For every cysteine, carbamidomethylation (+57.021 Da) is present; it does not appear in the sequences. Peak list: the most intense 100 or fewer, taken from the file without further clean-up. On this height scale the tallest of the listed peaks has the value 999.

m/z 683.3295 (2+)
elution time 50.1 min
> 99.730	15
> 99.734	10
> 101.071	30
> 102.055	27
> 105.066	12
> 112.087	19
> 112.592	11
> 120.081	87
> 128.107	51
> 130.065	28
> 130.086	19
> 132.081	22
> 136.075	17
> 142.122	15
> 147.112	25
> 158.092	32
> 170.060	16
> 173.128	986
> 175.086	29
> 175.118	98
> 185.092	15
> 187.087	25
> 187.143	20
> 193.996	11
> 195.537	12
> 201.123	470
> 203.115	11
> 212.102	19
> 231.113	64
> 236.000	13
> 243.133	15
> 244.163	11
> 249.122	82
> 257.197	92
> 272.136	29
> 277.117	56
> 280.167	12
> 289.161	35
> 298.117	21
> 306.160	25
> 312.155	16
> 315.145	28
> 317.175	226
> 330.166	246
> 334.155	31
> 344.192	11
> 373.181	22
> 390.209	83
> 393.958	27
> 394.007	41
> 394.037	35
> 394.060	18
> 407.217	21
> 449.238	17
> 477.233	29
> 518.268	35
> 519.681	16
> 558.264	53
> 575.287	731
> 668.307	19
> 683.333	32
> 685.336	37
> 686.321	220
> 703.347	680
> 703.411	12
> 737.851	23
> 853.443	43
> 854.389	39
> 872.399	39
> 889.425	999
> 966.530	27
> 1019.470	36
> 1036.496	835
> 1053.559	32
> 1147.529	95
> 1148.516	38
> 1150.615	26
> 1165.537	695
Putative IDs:
1. SIEFWQGQTNR (prob. 99%)
Modifications: none
Theoretical neutral mass: 1364.6473 Da
Matched intensity: 85%
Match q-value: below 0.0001
Protein: pyridoxal 5'-phosphate synthase (PNPO, G4M1K6)
Protein positions: 200-210
Protein's organism: Schistosoma mansoni
Observed mass: 1364.644 Da
Order taken from the database: S1-I2
Peak assignments:
mz,ion
175.118,y1
289.161,y2
390.209,y3
518.268,y4
575.287,y5
703.347,y6
889.425,y7
1036.496,y8
1165.537,y9
201.123,b2
330.166,b3
477.233,b4
158.092,y1-NH3
272.136,y2-NH3
373.181,y3-NH3
558.264,y5-NH3
685.336,y6-H2O
686.321,y6-NH3
872.399,y7-NH3
1019.470,y8-NH3
1147.529,y9-H2O
1148.516,y9-NH3
312.155,b3-H2O
173.128,a2
449.238,a4
683.333,precursor(2+)
243.133,internal IE
249.122,internal EF-CO
277.117,internal EF
306.160,internal FW-CO
315.145,internal WQ
334.155,internal FW
101.071,immonium Q
102.055,immonium E
112.087,immonium R-NH3
120.081,immonium F

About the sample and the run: The sample comes from Schistosoma mansoni. Reanalysis of shotgun proteomics data from dissected esophageal fragments of adult Schistosoma mansoni worms, aimed at characterising esophageal gland proteins (such as MEG proteins) as potential vaccine antigens. The original design compared esophageal fragments with the posterior male body as a reference proteome. Recorded for this sample: material: esophageal fragment of adult worm; time: adult, 45 days after mouse infection. enzyme=trypsin. The instrument was Q Exactive HF.